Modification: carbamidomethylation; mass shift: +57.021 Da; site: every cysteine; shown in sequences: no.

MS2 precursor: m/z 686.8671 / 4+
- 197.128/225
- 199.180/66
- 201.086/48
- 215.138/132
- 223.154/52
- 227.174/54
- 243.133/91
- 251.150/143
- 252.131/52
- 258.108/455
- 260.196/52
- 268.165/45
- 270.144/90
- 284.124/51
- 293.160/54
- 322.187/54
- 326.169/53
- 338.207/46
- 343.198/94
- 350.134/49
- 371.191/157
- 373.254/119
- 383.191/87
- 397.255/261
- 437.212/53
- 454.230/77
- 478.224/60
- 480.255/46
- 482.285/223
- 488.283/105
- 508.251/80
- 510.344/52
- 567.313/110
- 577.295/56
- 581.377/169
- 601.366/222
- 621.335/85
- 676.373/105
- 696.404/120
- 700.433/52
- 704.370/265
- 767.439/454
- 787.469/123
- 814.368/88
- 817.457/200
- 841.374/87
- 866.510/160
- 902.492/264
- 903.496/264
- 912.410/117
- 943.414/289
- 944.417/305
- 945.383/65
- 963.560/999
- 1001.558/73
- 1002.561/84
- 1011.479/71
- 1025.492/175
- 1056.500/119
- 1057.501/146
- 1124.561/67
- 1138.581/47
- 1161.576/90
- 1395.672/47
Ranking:
#1 GAEILADTFKDYAVSTVPVADALHLK (prob. 90%)
PTMs: none | Chemical formula: C125H198N30O39 | Calculated monoisotopic mass: 2743.4432 Da | Intensity explained: 44% | Bond coverage: 12 of 25 | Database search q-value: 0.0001 | Protein match: Dimethylargininase (DDAH1, A0ABI7YPM5) | Species: Felis catus
Interpreted peaks: y_9 963.560, b_3 258.108, y_7 767.439, y_3 397.255, y_9^2 482.285, y_5 581.377, y_8 866.510, b_4 371.191, y_6 696.404, internal PVADAL 567.313, a_4 343.198, b_11 1161.576, internal PVAD 383.191, internal PVADA 454.230, internal ALH 322.187, internal DALH 437.212, y_4 510.344, y_2 260.196, internal DYA 350.134, b_13 1395.672, internal PVA 268.165

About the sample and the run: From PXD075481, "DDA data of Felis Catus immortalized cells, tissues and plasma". The sample was prepared from Felis catus. The sample: material: brain tissue; health: healthy. Proteins were subjected to digestion with trypsin. Acquisition details: instrument Q Exactive HF, fragmentation HCD.